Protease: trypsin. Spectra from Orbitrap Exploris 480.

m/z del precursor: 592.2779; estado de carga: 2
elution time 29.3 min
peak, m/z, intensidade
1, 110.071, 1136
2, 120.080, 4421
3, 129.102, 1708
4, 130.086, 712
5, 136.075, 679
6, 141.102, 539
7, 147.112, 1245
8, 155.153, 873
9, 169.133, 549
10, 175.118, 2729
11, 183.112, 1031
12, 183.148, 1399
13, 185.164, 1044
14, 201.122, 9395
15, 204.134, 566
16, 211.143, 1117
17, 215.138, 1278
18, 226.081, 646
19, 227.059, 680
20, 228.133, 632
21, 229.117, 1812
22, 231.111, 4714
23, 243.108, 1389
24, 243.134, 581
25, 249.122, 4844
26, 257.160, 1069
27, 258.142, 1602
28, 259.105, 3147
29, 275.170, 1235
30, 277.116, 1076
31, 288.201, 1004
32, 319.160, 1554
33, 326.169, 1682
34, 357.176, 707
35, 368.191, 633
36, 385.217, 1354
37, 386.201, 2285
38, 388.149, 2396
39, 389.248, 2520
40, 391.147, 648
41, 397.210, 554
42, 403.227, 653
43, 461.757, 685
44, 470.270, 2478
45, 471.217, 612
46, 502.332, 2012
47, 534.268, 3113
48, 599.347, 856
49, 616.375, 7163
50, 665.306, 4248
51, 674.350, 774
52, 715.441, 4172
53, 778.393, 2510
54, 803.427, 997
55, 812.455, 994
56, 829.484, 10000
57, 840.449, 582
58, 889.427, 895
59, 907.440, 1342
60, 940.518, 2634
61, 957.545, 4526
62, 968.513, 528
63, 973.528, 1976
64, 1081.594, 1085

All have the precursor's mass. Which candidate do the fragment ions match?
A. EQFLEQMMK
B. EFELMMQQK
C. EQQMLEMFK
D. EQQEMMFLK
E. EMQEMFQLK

(B)
Count of matched b and y ions: 1 for A, 8 for B, 1 for C, 1 for D and 1 for E.

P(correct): 99%
Annotated peaks: 147.11 [y1], 275.17 [y2], 403.23 [y3], 534.27 [y4], 665.31 [y5], 778.39 [y6], 907.44 [y7], 277.12 [b2], 129.10 [y1-H2O], 130.09 [y1-NH3], 257.16 [y2-H2O], 258.14 [y2-NH3], 385.22 [y3-H2O], 386.20 [y3-NH3], 889.43 [y7-H2O], 259.11 [b2-H2O], 388.15 [b3-H2O], 249.12 [a2], 391.15 [int. MMQ], 120.08 [imm. F]